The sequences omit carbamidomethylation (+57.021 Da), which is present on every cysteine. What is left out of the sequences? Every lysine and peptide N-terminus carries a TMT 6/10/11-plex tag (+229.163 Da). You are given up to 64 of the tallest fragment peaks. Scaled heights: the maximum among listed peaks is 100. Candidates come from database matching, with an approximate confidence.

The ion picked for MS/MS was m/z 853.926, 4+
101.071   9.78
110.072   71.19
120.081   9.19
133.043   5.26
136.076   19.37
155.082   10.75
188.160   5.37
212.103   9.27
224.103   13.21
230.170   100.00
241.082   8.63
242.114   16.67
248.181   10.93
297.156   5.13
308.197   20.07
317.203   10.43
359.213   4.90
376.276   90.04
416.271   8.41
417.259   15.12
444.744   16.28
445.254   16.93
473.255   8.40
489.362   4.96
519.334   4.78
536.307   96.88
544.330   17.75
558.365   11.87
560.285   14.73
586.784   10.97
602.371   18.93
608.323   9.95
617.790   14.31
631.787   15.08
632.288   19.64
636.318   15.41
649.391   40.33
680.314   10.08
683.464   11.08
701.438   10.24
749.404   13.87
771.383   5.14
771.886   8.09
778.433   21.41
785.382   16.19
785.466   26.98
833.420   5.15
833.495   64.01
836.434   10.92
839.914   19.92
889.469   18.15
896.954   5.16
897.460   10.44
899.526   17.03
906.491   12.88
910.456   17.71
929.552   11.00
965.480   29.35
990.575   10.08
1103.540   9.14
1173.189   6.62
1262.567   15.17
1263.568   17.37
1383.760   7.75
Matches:
* ENYLSEHCPPLHIPGSMSEVQELCK | firm
Formula: C142[13C]8H236N36[15N]2O46S3; Calculated monoisotopic mass: 3411.6667 Da; Explained intensity: 66%; Bond coverage: 15 of 24; Protein match: Troponin I, fast skeletal muscle (Tnni2, P13412); Protein positions: 42-66; Protein's organism: Mus musculus; Neutral mass: 3411.675 Da; Order taken from the database: H7-C8, P10-L11, H12-I13, P14-V20
Peaks accounted for: immonium Q = 101.071 | immonium H = 110.072 | immonium C(cam) = 133.043 | immonium Y = 136.076 | int PG = 155.082 | int PGS-H2O = 224.103 | tag ion = 230.170 | int PGS = 242.114 | int PPL = 308.197 | b1 = 359.213 | y1 = 376.276 | y5-H2O^2 = 444.744 | int PPLH = 445.254 | b2 = 473.255 | y2 = 536.307 | a3 = 608.323 | b8^2 = 631.787 | b8^2 iso1 = 632.288 | b3 = 636.318 | y3 = 649.391 | b9^2 = 680.314 | b4 = 749.404 | y4 = 778.433 | b11^2 = 785.382 | b5 = 836.434 | y5-NH3 = 889.469 | y5 = 906.491 | b13^2 = 910.456 | b6 = 965.480 | b8 = 1262.567 | b8 iso1 = 1263.568

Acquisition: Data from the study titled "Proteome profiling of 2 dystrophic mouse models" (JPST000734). Sample from Mus musculus. Sample conditions: strain: C57BL/6 background; material: tibialis anterior muscle; health: mixed: healthy and Duchenne muscular dystrophy models; time: 80 weeks of age; multiplexed genotypes: wild type, mdx, mdx52 (3 mice each); fraction: IEF fraction 72. The proteins underwent trypsin digestion. Fragmentation was carried out by HCD, with Q Exactive as the instrument.